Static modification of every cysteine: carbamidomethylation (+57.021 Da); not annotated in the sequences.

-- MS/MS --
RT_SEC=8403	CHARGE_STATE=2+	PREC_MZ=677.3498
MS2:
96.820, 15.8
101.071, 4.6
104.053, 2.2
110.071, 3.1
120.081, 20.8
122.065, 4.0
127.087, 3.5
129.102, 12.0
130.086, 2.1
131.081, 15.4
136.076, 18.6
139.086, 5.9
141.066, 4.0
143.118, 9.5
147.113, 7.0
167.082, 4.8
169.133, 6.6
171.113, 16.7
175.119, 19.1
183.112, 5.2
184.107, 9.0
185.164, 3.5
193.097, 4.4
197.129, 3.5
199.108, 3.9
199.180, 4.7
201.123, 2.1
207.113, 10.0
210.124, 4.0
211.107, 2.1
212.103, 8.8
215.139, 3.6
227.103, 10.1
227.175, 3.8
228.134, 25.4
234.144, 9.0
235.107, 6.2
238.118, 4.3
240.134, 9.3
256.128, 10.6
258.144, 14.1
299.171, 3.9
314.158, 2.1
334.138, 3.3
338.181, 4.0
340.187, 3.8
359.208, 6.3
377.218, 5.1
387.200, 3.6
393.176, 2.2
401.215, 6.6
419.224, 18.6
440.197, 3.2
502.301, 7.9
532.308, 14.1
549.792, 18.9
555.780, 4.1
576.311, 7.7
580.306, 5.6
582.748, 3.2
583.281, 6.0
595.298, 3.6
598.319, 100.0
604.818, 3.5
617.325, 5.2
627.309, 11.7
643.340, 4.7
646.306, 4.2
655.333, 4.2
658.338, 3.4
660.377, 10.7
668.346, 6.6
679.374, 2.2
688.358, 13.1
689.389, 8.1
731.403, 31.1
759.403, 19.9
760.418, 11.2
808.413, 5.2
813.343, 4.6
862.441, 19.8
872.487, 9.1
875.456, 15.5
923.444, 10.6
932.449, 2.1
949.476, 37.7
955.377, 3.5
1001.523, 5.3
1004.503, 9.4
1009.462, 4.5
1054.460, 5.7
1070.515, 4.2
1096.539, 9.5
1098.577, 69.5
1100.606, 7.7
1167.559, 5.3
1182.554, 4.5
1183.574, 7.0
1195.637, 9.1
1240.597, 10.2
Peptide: LGSFSMAQLGQSK
Match probability: 90%
Molecular formula: C58H96N16O19S; Calculated mass: 1352.6758 Da; Error: +6.8 ppm; Intensity explained: 29%; Bond coverage: 10 of 12
Peak assignments:
y9	949.476
y7	731.403
F immonium	120.081
y8	862.441
y4	419.224
b2	171.113
b3	258.144
y5	532.308
y1-18	129.102
y12	1240.597
a2	143.118
y10	1096.539
b3-18	240.134
y2	234.144
y1	147.113
y11	1183.574
y4-18	401.215
y11-18^2+	583.281
y6-17	643.340
Q immonium	101.071
internal-QLG	299.171
b4-18	387.200
M immonium	104.053
y9-17	932.449
y1-17	130.086

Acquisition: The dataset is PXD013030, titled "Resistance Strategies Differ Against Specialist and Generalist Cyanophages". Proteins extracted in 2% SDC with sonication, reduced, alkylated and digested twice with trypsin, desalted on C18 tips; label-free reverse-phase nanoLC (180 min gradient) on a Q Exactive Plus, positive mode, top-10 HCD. Experimental condition: organism: Synechococcus; treatment: uninfected. Cleaved with trypsin. Fragmentation was done with HCD.